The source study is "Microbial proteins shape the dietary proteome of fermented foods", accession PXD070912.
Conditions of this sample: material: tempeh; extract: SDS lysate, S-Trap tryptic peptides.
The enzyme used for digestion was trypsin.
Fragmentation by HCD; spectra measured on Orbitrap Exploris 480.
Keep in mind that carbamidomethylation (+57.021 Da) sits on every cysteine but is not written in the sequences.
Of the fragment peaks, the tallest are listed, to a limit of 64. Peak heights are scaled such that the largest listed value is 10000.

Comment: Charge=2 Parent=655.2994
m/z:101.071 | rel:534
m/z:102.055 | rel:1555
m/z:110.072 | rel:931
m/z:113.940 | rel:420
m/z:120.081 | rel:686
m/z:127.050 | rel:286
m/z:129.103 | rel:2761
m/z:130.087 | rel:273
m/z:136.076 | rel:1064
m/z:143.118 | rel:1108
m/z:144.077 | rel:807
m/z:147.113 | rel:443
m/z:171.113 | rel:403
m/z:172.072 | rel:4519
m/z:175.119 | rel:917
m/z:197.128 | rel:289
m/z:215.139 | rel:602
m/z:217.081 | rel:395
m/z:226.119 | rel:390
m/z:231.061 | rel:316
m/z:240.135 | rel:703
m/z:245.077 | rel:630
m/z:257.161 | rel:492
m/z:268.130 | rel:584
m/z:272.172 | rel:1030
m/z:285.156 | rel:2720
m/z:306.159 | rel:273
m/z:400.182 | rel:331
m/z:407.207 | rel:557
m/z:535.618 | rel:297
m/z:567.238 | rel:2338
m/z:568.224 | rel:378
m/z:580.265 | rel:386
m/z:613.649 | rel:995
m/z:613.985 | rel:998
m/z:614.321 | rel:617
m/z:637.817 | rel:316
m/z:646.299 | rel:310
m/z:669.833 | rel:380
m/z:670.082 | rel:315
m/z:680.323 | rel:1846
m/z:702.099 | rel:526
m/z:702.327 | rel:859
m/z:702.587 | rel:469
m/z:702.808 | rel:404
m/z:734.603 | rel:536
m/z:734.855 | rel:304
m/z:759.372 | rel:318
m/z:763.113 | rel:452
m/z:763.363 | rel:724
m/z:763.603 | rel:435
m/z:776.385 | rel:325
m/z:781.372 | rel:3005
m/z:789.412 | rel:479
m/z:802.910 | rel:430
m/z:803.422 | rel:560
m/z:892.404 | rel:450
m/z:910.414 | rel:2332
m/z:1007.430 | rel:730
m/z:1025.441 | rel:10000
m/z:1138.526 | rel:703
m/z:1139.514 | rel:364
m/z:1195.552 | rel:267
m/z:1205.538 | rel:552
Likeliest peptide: NGIDETICTMR
Confidence: high, 99%
Runners-up: -
Calculated monoisotopic mass: 1308.5802 Da; Mass error: +3.1 ppm; Share of listed intensity explained: 64%; Bonds covered: 10 of 10; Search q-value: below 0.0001
Marked peaks: 1025.441 -> y8 | 172.072 -> b2 | 781.372 -> y6 | 285.156 -> b3 | 567.238 -> y4 | 910.414 -> y7 | 680.323 -> y5 | 102.055 -> imm E | 143.118 -> int GI-CO | 175.119 -> y1 | 144.077 -> a2 | 1007.430 -> y8-H2O | 763.363 -> y6-H2O | 1138.526 -> y9 | 245.077 -> int DE | 215.139 -> int TI | 268.130 -> b3-NH3 | 407.207 -> y3 | 257.161 -> a3 | 892.404 -> y7-H2O | 171.113 -> int GI | 217.081 -> int DE-CO | 400.182 -> b4 | 646.299 -> parent-H2O 2+ | 197.128 -> int TI-H2O | 306.159 -> y2 | 1195.552 -> y10